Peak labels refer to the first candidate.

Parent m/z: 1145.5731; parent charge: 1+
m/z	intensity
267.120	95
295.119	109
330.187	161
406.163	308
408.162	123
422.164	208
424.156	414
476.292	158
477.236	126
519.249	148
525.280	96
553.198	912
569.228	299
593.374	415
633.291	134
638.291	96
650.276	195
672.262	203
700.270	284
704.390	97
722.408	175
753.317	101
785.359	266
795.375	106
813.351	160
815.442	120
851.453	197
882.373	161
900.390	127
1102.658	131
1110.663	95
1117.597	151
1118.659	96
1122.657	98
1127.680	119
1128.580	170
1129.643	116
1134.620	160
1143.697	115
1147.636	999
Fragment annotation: [(267.120, "a(2)"), (295.119, "b(2)"), (406.163, "EEF internal"), (422.164, "YEE internal"), (424.156, "b(3)"), (476.292, "FLSK internal"), (477.236, "EFLS internal"), (519.249, "EEFL internal"), (553.198, "b(4)"), (569.228, "YEEF internal"), (593.374, "y(5)"), (700.270, "b(5)"), (704.390, "y(6)-H2O"), (722.408, "y(6)"), (785.359, "a(6)"), (813.351, "b(6)"), (851.453, "y(7)"), (882.373, "b(7)-H2O"), (900.390, "b(7)")]
First choice: MYEEFLSKV [99%]
Elemental formula: C53H80N10O16S
Mass error: +16.0 ppm
Intensity explained: 57%
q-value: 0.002
Order not fixed by the main ion series: M1-Y2, K8-V9

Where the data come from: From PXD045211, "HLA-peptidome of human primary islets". The sample comes from Homo sapiens. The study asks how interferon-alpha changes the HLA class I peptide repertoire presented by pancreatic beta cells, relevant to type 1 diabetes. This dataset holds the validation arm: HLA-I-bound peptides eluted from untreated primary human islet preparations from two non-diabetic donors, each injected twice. Sample conditions: material: pancreatic islets; clinical group: non-diabetic donor; treatment: none (untreated); extract: HLA class I-bound peptides (W6/32 immunoprecipitation). Note that the peptides were measured with no protease digestion. MS instrument: timsTOF SCP.